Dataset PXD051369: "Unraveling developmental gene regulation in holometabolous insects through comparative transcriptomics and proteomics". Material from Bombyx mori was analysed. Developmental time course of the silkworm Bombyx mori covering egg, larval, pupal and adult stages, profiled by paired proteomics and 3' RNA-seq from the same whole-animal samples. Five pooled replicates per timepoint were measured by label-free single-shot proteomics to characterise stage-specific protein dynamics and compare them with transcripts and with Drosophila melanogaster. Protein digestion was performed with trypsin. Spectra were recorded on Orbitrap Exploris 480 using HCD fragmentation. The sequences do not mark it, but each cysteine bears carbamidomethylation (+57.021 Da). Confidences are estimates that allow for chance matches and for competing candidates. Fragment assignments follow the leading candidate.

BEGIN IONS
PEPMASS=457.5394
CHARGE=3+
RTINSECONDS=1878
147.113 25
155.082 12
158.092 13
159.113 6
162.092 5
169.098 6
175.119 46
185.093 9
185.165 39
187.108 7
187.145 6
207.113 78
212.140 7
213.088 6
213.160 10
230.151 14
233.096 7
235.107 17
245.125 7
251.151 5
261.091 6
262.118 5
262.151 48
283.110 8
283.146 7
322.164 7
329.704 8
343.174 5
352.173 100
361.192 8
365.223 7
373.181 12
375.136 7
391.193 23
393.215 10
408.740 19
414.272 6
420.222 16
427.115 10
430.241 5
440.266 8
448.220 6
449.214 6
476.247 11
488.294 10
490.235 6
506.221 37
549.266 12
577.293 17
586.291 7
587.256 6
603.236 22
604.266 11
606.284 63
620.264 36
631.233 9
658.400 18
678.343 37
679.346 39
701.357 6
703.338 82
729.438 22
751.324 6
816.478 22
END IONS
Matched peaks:
175.119	y_1
262.151	y_2
391.193	y_3
506.221	y_4
620.264	y_5
230.151	b_2
361.192	b_3
490.235	b_4
158.092	y_1-NH3
245.125	y_2-NH3
373.181	y_3-H2O
603.236	y_5-NH3
212.140	b_2-H2O
587.256	b_5-NH3
375.136	int(MEN)
Proposed peptide: TKMENFNDESR
How sure: 99%
Formula: C55H87N17O22S | Precursor mass error: +2.3 ppm | Intensity explained: 26% | Bonds covered: 8 of 10 | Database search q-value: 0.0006 | Source protein: Replication protein A subunit (BmRPA1, Q5TLD3) | Position in protein: 556-566 | Observed mass: 1369.596 Da | Order taken from the database: T1-K2, N5-F6
Probably co-isolated: LVPGESSAR, charge 2, m/z 458.25; its peaks: b_2 213.160, y_4 420.222, y_5 549.266, y_6 606.284, y_7 703.338